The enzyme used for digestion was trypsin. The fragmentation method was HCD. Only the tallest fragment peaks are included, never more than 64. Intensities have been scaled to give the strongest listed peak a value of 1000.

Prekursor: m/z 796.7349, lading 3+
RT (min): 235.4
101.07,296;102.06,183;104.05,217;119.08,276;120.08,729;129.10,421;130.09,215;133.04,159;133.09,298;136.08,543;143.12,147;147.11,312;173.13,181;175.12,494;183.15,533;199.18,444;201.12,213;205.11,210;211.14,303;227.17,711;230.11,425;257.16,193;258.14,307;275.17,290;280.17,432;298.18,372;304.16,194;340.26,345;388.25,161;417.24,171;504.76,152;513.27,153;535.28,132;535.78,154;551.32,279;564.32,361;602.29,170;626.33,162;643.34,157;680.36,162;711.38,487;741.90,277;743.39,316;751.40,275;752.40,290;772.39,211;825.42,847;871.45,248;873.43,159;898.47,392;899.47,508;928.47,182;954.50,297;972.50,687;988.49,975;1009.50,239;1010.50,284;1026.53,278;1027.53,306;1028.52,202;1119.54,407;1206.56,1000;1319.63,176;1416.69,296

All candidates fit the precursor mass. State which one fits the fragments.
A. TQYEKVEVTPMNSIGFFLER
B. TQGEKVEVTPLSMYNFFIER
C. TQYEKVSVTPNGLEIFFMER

Candidate B. Series b and y, matched ions: 6 for A, 17 for B and 3 for C.

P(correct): 0.99
What each peak is: 101.07 immonium Q | 102.06 immonium E | 104.05 immonium M | 120.08 immonium F | 136.08 immonium Y | 173.13 int. VT-CO | 175.12 y1 | 183.15 int. PL-CO | 201.12 int. VT | 211.14 int. PL | 230.11 b2 | 258.14 int. EK | 280.17 int. VTP-H2O | 298.18 int. VTP | 304.16 y2 | 417.24 y3 | 535.28 b10^2 | 535.78 b10^2+i | 564.32 y4 | 626.33 b12-H2O^2 | 643.34 b6 | 711.38 y5 | 772.39 b7 | 825.42 y6 | 871.45 b8 | 873.43 y14^2 | 972.50 b9 | 988.49 y7 | 1119.54 y8 | 1206.56 y9 | 1416.69 y11